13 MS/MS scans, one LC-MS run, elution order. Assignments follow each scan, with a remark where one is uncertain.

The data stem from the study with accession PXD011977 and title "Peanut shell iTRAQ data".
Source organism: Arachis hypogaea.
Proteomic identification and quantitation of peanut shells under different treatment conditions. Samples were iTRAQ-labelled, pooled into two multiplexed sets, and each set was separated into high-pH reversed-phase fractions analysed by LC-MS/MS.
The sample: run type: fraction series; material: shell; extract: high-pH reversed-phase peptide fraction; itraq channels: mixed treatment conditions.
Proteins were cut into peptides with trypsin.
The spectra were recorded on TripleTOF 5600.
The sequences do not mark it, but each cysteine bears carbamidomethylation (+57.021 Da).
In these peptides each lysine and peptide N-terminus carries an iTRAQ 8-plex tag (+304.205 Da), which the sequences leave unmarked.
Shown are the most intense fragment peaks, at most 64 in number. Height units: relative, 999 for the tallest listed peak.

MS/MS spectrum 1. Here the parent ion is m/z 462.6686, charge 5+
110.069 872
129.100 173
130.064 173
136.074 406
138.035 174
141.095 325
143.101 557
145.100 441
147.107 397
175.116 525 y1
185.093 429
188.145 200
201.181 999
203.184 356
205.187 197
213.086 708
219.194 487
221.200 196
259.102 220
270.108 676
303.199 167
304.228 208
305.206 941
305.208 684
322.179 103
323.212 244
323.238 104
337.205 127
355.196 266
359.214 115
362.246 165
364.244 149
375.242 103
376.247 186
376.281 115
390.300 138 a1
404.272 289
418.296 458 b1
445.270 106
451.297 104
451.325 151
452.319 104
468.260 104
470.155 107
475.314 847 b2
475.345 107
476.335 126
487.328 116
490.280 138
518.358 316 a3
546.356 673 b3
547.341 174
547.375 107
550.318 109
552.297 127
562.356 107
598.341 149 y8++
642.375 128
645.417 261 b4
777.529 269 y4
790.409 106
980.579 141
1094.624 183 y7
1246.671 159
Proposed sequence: IGAVPNGLSTDSDVAKR at M+1
Conf.: 0.55
Other contenders: IGAVPN[Deamidated]GLSTDSDVAKR - 0.40
Either deamidation, or the instrument picked a heavier isotope.

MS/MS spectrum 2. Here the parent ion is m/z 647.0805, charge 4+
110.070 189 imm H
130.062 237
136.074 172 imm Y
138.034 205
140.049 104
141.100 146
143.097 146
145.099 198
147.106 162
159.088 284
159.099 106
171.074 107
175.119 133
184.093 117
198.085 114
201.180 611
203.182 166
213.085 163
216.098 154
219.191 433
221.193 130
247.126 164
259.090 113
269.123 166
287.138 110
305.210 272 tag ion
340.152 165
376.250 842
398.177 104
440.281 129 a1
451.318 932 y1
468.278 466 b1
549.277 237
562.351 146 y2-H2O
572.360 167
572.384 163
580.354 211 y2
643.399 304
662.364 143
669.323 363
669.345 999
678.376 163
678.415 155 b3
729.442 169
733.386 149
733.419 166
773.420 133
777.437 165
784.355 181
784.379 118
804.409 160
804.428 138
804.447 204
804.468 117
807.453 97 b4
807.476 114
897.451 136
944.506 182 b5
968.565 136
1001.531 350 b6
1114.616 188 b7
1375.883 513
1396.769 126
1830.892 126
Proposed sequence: YPIEHGIVNNWDDM[Oxidation]EK at M+1
Conf.: 0.70
Other contenders: YPIEHGIVNN[Deamidated]WDDM[Oxidation]EK - 0.15; YPIEHGIVN[Deamidated]NWDDM[Oxidation]EK - 0.10
Either deamidation, or the instrument picked a heavier isotope.
Protein's organism: Arachis hypogaea

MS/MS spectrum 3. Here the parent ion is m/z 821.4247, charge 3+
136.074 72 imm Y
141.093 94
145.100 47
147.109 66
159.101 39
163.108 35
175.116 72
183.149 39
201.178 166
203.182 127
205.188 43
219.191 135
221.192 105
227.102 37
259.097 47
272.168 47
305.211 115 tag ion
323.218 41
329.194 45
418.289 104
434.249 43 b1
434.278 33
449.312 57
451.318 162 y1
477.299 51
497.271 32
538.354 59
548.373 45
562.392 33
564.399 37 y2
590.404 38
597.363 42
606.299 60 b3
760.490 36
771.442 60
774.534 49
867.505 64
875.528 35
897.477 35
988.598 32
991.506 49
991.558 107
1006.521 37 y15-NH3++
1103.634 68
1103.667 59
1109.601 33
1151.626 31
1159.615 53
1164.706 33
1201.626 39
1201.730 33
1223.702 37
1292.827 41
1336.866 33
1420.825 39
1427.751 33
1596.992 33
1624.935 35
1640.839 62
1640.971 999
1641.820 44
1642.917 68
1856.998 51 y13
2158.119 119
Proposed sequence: EGN[Deamidated]DLYREMIESGVIK
Conf.: 0.30
Other contenders: none

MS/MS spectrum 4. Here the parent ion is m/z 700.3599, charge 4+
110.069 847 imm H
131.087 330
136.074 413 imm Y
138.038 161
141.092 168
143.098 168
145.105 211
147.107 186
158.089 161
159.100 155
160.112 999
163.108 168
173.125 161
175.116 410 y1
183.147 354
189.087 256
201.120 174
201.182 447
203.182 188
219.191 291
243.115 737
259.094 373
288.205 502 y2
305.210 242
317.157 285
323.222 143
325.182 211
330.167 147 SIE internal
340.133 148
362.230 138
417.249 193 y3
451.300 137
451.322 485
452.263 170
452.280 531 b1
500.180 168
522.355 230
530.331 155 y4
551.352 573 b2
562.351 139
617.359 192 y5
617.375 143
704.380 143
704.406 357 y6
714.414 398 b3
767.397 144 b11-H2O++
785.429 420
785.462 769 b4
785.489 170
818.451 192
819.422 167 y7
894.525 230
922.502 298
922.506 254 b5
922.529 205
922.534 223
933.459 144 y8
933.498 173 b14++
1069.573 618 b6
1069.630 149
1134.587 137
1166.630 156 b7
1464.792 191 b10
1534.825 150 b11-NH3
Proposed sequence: FVYAHFPINASISNNN[Deamidated]SSIEIR
Conf.: 0.80
Other contenders: FVYAHFPINASISNN[Deamidated]NSSIEIR - 0.10
The doubt is over which residue is modified.

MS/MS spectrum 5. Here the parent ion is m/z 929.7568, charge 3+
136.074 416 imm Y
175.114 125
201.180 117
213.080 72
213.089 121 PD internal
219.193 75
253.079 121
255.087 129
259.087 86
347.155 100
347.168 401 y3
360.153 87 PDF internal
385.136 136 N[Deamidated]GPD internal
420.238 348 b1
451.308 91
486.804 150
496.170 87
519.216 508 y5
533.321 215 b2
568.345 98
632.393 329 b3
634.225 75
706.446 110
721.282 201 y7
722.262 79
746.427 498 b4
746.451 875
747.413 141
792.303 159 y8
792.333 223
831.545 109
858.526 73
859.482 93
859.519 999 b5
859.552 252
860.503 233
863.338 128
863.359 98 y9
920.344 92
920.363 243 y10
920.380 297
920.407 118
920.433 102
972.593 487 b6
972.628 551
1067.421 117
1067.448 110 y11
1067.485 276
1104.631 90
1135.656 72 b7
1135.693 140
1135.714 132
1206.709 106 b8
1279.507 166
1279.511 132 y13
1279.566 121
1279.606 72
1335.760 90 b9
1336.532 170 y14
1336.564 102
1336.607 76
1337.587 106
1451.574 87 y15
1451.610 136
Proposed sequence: DLVNILYAEN[Deamidated]GPDFGAASDGDGDR at M+1
Conf.: 0.90
Other contenders: none
Elemental formula: C112[13C]7H180N31[15N]O45

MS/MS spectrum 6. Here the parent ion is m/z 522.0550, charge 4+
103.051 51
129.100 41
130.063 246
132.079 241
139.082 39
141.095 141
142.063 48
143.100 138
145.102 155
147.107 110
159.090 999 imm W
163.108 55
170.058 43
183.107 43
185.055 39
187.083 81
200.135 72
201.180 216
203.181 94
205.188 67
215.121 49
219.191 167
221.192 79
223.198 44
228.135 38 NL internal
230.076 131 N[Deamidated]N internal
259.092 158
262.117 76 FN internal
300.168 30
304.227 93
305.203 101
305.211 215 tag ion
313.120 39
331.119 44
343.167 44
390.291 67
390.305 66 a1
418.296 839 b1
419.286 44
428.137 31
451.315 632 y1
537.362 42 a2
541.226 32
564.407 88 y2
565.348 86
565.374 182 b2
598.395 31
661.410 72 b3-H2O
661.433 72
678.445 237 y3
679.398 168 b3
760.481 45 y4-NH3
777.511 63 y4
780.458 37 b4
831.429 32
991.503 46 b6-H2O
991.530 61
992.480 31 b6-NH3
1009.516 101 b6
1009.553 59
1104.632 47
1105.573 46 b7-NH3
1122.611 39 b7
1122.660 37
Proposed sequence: IFNTN[Deamidated]NLWVNLK
Conf.: 0.45
Other contenders: IFNTNN[Deamidated]LWVNLK - 0.45; IFNTNNLWVNLK at M+1 - 0.05

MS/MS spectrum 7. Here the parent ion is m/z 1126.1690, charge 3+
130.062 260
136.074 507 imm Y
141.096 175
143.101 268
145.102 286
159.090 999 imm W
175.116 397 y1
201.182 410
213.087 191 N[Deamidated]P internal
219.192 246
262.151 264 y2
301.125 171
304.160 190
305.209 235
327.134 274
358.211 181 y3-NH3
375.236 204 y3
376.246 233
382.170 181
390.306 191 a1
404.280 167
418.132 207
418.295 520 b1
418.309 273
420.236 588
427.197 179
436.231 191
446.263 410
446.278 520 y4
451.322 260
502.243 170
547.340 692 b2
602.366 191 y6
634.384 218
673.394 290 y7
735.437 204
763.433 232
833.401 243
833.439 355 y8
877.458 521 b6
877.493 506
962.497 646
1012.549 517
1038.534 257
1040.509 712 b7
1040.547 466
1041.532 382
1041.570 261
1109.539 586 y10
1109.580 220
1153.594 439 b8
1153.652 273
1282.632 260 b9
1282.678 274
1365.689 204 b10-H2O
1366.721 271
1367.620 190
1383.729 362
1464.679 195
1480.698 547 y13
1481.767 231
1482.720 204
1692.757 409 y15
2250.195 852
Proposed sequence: IESEGGYIETWN[Deamidated]PN[Deamidated]NQEFECAGVALSR
Conf.: 0.30
Other contenders: LESEGGYIETWN[Deamidated]PN[Deamidated]NQEFECAGVALSR - 0.30; IESEGGYIETWNPN[Deamidated]NQEFECAGVALSR at M+1 - 0.20; IESEGGYIETWN[Deamidated]PNNQ[Deamidated]EFECAGVALSR - 0.10

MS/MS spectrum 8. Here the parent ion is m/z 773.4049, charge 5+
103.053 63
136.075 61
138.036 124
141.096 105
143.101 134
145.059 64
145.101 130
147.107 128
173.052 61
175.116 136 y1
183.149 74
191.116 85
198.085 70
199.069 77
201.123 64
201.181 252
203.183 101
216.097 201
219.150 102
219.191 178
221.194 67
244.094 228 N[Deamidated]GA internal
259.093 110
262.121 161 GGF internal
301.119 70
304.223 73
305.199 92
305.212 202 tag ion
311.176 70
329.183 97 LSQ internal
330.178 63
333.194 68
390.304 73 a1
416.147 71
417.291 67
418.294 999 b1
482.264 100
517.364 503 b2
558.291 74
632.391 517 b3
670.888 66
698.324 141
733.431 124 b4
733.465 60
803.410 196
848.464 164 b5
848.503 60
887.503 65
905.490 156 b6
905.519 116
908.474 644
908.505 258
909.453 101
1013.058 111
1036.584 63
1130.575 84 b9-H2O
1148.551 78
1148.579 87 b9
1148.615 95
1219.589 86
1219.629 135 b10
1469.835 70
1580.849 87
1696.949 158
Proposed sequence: LVDTN[Deamidated]GAGDAFVGGFLSQLVQEKTIEECVR at M+1
Conf.: 0.80
Other contenders: none

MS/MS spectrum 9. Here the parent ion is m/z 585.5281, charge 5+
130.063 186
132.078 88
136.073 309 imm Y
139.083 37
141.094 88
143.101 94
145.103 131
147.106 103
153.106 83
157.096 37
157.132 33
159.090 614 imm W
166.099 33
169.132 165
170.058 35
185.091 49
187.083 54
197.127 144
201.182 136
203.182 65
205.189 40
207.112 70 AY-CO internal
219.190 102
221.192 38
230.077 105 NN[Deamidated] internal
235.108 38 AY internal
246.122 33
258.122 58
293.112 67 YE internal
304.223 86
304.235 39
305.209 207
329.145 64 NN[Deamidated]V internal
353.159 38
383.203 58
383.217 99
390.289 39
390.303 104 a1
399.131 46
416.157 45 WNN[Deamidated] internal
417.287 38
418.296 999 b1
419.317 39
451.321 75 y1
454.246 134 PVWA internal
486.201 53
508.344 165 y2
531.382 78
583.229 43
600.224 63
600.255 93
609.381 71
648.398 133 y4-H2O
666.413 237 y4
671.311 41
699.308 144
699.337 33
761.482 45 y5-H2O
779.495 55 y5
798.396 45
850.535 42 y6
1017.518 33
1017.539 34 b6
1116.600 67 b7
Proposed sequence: IPSWNN[Deamidated]VVLAYEPVWAIGTGK
Conf.: 0.45
Other contenders: IPSWN[Deamidated]NVVLAYEPVWAIGTGK - 0.40
The doubt is over which residue is modified.

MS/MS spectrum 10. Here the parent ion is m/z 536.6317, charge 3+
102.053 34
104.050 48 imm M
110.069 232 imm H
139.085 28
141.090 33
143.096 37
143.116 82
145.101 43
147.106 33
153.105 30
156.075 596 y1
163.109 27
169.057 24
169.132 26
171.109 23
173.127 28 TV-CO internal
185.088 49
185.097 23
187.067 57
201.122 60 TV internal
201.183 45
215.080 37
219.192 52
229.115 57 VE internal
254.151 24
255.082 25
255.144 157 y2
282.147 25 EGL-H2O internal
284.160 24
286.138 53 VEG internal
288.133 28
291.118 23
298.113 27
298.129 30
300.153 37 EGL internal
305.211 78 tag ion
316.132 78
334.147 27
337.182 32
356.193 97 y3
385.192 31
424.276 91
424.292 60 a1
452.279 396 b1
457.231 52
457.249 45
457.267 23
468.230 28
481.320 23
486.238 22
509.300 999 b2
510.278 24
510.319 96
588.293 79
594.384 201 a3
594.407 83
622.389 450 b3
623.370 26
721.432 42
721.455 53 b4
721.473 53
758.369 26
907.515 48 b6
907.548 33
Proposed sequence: FGIVEGLMTTVH
Conf.: 0.99
Other contenders: none
Elemental formula: C66[13C]7H118N17[15N]O20S

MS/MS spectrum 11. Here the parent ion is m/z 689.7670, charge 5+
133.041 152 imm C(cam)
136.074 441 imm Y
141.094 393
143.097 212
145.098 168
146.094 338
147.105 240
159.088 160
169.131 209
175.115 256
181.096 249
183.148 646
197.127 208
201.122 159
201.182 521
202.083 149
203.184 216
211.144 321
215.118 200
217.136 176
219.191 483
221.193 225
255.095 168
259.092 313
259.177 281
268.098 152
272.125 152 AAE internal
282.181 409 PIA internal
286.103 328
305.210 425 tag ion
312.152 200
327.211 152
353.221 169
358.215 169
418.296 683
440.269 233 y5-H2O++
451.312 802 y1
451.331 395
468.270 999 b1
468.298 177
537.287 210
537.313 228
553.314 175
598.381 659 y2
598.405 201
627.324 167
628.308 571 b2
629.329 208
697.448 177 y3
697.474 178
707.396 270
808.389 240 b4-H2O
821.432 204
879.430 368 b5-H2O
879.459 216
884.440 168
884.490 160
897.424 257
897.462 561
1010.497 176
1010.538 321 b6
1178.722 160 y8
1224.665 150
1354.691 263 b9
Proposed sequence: YCPTALVNMISNPVNSTVPIAAEVFK at M+1
Conf.: 0.40
Other contenders: YCPTALVNMISN[Deamidated]PVNSTVPIAAEVFK - 0.20; YCPTALVNMISNPVN[Deamidated]STVPIAAEVFK - 0.20; YCPTALVN[Deamidated]MISNPVNSTVPIAAEVFK - 0.10
Either deamidation, or the instrument picked a heavier isotope.
Protein's organism: Arachis hypogaea

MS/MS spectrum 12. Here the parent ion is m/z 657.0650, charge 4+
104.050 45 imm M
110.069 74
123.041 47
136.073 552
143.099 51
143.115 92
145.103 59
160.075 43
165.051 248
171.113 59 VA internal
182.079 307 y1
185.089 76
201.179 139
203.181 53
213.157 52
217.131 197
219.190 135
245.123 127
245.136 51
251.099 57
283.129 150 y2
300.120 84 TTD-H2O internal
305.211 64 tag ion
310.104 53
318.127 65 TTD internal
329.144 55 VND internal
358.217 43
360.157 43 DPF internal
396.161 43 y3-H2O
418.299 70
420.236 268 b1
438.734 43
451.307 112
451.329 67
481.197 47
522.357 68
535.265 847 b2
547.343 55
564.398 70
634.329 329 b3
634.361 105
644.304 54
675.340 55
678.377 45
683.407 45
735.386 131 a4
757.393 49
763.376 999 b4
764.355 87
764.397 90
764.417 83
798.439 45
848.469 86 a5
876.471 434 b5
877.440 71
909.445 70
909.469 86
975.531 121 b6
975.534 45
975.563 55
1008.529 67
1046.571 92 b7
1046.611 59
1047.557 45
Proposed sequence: DDVELVAVNDPFITTDYMTY
Conf.: 0.90
Other contenders: none
Elemental formula: C111[13C]7H177N24[15N]O40S

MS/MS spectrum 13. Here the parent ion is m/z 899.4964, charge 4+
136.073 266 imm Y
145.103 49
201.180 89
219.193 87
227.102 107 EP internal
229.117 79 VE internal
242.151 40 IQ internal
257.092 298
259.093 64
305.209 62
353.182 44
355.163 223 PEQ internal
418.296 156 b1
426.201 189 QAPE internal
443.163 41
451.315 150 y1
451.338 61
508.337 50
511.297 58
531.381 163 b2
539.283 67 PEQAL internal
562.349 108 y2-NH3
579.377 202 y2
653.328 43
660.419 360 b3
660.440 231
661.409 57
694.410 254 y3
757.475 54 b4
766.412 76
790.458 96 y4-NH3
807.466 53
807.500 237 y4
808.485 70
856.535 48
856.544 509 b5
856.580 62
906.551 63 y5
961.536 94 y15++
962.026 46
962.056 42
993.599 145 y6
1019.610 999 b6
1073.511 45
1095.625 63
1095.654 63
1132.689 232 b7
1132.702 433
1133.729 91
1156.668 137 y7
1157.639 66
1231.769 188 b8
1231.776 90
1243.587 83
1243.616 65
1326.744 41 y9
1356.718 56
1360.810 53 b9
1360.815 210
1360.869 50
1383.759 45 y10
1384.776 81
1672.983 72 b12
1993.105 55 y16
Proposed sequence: LLEPVYLVEIQAPEQALGGIYSVLN[Deamidated]QK at M+1
Conf.: 0.65
Other contenders: LLEPVYLVEIQAPEQ[Deamidated]ALGGIYSVLN[Deamidated]QK - 0.15